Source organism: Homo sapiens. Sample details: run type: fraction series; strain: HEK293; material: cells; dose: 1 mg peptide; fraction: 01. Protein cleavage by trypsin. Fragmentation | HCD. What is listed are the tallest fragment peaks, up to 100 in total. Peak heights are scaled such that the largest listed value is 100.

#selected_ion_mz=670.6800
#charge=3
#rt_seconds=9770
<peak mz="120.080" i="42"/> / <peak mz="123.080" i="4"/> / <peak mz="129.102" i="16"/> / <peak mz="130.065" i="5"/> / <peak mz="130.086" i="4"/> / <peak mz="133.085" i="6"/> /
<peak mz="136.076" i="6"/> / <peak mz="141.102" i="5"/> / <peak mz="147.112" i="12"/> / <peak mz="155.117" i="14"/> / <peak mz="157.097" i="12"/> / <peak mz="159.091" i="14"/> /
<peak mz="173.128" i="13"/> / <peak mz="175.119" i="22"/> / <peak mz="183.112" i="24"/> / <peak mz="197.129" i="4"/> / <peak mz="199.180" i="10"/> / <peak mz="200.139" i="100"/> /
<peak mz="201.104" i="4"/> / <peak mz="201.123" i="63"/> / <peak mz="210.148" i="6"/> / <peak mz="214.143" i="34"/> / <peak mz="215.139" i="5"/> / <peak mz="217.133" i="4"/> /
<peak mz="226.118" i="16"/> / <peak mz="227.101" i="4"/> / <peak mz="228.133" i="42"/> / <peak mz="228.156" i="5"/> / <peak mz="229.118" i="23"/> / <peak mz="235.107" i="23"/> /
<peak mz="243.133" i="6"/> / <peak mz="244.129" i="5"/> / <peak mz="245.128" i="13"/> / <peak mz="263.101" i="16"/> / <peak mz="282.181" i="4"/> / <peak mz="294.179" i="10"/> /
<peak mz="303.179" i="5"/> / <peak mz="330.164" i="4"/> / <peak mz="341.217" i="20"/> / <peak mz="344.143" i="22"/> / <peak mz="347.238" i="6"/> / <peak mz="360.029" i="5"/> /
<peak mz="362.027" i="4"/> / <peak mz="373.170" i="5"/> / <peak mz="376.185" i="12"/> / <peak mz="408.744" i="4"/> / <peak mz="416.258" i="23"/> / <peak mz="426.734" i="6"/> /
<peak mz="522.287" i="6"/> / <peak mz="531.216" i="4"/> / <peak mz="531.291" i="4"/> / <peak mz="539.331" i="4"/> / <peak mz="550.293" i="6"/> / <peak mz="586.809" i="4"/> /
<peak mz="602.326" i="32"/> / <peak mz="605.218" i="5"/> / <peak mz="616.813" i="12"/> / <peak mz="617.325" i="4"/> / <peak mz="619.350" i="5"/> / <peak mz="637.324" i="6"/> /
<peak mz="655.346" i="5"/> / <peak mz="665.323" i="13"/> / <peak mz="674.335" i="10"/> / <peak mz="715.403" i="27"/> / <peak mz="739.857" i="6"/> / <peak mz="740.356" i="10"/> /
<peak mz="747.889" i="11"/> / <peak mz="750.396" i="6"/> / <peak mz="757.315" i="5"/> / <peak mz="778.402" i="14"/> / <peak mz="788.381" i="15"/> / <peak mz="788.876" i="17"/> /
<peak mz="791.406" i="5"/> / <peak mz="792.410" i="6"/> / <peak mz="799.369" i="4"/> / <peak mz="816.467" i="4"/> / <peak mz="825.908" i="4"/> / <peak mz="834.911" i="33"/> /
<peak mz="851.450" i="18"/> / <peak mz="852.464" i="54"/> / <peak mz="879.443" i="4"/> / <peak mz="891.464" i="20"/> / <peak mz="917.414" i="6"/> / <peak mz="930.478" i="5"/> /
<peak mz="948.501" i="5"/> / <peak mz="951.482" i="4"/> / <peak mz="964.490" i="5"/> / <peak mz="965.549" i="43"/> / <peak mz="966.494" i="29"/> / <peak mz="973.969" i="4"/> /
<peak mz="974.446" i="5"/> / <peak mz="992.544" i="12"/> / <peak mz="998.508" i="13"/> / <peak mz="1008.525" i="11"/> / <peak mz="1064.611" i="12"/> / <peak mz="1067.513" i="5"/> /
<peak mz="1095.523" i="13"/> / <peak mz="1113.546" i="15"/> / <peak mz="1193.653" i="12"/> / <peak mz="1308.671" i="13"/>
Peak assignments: y1 at 175.119, y3 at 416.258, y4 at 531.291, y5 at 602.326, y6 at 715.403, y7 at 852.464, y7++ at 426.734, y8 at 965.549, y9 at 1064.611, y10 at 1193.653, y11 at 1308.671, y12++ at 747.889, y13++ at 791.406, y14++ at 834.911, y15++ at 891.464, b2 at 228.133, b3 at 341.217, y14-H2O++ at 825.908, b7-NH3 at 799.369, b14-H2O++ at 788.381, b14-NH3++ at 788.876, a2 at 200.139, int. LS-CO at 173.128, int. LS-H2O at 183.112, int. LS at 201.123, int. EV at 229.118, int. DEV at 344.143, Imm-W at 159.091
Suggested sequence: NLLSSWDEVIHIADQLR with an M+1 precursor - strong, 85%; else N(deam)LLSSWDEVIHIADQLR - very weak, 5%
A deamidated peptide is hard to tell from a heavier isotope of the unmodified one.
Mods: none | Chemical formula: C89H141N25O28 | Monoisotopic mass: 2008.0378 Da | Bond coverage: 14 of 16 | From protein: Tubulin-specific chaperone E (TBCE, Q15813) | Taxon: Homo sapiens | Stretches of unproven order: N1-L2, Q15-L16